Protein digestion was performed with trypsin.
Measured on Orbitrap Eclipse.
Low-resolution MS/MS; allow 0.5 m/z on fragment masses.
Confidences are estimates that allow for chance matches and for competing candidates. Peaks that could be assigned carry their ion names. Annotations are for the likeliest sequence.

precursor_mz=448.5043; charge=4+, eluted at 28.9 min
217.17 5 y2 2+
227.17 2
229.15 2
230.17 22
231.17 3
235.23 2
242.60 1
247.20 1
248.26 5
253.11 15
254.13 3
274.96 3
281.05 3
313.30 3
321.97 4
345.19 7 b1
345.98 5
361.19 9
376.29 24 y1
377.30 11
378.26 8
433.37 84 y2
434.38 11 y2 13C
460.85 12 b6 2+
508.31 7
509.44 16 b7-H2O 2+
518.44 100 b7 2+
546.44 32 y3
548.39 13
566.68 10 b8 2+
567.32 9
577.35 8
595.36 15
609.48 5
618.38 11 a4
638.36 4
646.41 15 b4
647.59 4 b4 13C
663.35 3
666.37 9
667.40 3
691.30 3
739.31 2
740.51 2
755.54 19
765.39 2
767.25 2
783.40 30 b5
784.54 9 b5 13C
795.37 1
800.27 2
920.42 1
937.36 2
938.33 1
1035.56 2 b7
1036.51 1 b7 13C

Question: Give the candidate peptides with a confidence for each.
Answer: (tmt)-DGPFHHDPILGK(tmt)
Estimated confidence: secure, 99%

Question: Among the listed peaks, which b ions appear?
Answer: b1, b4, b5, b6, b7 and b8.